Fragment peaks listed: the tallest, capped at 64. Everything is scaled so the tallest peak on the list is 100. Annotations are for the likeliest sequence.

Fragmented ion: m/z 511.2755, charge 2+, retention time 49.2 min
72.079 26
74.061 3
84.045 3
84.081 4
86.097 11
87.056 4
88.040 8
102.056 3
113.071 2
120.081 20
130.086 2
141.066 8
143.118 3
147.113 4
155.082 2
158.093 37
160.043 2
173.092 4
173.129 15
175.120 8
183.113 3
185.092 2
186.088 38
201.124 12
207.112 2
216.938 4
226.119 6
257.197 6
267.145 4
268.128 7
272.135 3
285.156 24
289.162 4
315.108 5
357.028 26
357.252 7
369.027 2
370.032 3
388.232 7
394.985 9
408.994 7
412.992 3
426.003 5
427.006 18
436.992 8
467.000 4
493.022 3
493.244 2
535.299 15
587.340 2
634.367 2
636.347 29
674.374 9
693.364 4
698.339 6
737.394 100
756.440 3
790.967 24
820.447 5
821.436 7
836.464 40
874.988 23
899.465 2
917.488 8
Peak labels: 175.120 is y1+, 289.162 is y2+, 388.232 is y3+, 535.299 is y4+, 636.347 is y5+, 737.394 is y6+, 836.464 is y7+, 186.088 is b2+, 285.156 is b3+, 272.135 is y2-NH3+, 267.145 is b3-H2O+, 268.128 is b3-NH3+, 87.056 is a1+, 158.093 is a2+, 173.129 is int. VT-CO, 183.113 is int. VT-H2O, 201.124 is int. VT, 72.079 is V immonium, 74.061 is T immonium, 120.081 is F immonium
Top hit: NAVTTFVNR [almost certain, 99%]
Modifications: none
Elemental formula: C44H72N14O14
Theoretical neutral mass: 1020.5352 Da
Share of listed intensity explained: 59%
Cleavages seen: 7 of 8
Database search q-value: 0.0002
Protein: Hepatocyte growth factor-regulated tyrosine kinase substrate (HGS, O14964)
Observed mass: 1020.536 Da

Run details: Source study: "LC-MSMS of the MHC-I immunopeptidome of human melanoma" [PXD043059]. In terms of species, the sample is from Homo sapiens. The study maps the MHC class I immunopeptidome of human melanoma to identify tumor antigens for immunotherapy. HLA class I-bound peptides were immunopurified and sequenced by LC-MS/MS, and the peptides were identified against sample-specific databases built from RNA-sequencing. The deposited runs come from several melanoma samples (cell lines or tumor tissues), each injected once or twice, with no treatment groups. Sample details: extract: MHC class I immunoprecipitated peptides. A protease was not used on the sample before the peptides were measured. These spectra were measured on orbitrap.